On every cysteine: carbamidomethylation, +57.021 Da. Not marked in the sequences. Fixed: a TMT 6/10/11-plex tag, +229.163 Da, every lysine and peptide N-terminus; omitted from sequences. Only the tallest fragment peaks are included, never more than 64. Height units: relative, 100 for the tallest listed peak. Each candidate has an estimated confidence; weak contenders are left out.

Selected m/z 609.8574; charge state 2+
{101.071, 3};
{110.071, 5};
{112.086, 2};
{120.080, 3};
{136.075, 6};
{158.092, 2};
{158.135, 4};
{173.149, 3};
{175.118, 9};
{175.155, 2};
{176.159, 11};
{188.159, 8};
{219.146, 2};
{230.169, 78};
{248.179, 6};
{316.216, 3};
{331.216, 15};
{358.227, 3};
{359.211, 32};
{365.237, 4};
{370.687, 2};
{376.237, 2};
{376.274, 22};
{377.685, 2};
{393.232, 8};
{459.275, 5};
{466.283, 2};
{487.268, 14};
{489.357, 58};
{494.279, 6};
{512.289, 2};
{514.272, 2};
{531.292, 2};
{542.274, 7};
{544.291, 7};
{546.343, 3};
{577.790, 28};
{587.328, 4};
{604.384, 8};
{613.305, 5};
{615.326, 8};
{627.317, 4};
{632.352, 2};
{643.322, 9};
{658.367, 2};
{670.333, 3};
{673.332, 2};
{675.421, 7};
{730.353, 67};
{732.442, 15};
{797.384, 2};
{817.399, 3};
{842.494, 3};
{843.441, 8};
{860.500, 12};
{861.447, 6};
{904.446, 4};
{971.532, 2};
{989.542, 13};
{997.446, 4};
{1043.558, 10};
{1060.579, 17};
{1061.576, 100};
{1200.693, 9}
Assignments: {"Q immonium": 101.071, "cleaved tag": 230.169, "a1": 331.216, "b1": 359.211, "y1": 376.274, "a2": 459.275, "b2": 487.268, "y2": 489.357, "b3": 544.291, "a4": 587.328, "y3": 604.384, "b4": 615.326, "y4": 675.421, "b5": 730.353, "y5": 732.442, "y6-H2O": 842.494, "b6": 843.441, "y6": 860.500}
Best match: EQGADLK (99%)
PTMs: only the fixed ones | Elemental formula: C47[13C]8H93N11[15N]2O17 | Calculated monoisotopic mass: 1217.7021 Da | Cleavages seen: 6 of 6 | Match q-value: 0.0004 | Stretches of unproven order: none

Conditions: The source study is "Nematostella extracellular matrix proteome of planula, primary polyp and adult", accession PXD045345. Species of origin: Nematostella vectensis. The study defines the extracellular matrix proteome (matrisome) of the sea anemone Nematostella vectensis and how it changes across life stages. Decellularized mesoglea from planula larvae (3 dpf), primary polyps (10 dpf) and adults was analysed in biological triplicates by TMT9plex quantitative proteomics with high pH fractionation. Experimental condition: material: decellularized mesoglea (extracellular matrix). Enzyme: trypsin. Source instrument: Q Exactive.